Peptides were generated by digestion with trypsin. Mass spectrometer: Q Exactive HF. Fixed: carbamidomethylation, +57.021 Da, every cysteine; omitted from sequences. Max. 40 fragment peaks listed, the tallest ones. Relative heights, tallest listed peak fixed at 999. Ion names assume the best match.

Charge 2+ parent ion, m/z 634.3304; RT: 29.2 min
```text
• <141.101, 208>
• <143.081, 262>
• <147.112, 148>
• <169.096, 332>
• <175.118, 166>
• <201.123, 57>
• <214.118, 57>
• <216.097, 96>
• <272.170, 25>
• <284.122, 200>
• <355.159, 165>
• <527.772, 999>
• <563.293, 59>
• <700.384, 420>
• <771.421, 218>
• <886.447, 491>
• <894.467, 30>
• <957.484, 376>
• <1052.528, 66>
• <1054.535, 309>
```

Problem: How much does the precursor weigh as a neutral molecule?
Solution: First m/z − 1.00728, then × 2: 1266.646 Da.

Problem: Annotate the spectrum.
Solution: {"y1": 147.112, "y6": 700.384, "y7": 771.421, "y8": 886.447, "y9": 957.484, "y10": 1054.535, "y10^2+": 527.772, "y11^2+": 563.293, "b2": 143.081, "b3": 214.118, "AP-28 internal": 141.101, "AP internal": 169.096, "PAN[Deamidated] internal": 284.122, "APAN[Deamidated] internal": 355.159}

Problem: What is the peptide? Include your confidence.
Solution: {"AAAPAN[Deamidated]APEDVIK": "99%"}

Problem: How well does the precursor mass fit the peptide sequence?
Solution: The calculated m/z is 634.3301, so the error is +0.5 ppm.

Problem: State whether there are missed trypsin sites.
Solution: No.

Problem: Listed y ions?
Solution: y1, y6, y7, y8, y9, y10 and y11.